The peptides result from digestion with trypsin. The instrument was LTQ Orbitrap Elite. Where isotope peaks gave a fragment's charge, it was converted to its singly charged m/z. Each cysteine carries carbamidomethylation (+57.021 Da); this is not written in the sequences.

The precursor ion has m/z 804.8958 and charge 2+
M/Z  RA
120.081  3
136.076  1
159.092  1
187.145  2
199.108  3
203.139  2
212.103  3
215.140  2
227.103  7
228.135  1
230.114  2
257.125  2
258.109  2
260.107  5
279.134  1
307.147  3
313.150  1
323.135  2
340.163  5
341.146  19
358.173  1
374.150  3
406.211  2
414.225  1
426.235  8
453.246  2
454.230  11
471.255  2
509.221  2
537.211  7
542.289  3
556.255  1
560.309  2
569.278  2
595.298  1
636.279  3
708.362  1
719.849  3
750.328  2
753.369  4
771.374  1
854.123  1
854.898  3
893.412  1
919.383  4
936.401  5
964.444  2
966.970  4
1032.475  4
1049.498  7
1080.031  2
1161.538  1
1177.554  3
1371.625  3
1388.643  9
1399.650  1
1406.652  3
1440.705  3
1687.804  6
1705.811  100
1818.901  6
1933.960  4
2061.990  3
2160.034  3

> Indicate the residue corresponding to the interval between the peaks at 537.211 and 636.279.
Taking the difference yields 99.068, in agreement with valine (V), residue mass 99.068.

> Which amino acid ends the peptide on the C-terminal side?
Alanine, written A.

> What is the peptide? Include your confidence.
VCNYVNWIQQTIA [firm, 99%]

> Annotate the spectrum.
[(136.076, "immonium Y"), (159.092, "immonium W"), (203.139, "y2"), (260.107, "b2"), (340.163, "int(QQT-H2O)"), (358.173, "int(QQT)"), (374.150, "b3"), (471.255, "int(IQQT)"), (509.221, "a4"), (537.211, "b4"), (542.289, "y5-H2O"), (560.309, "y5"), (636.279, "b5"), (750.328, "b6"), (919.383, "b7-NH3"), (936.401, "b7"), (1032.475, "b8-NH3"), (1049.498, "b8"), (1177.554, "b9"), (1388.643, "b11-H2O"), (1406.652, "b11")]

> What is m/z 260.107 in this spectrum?
At m/z 260.107 the ion is b2, which denotes the first 2 residues (VC), charge 1+.

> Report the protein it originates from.
Trypsin (P00761, Sus scrofa), residues 217 to 229.

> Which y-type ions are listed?
y2 and y5.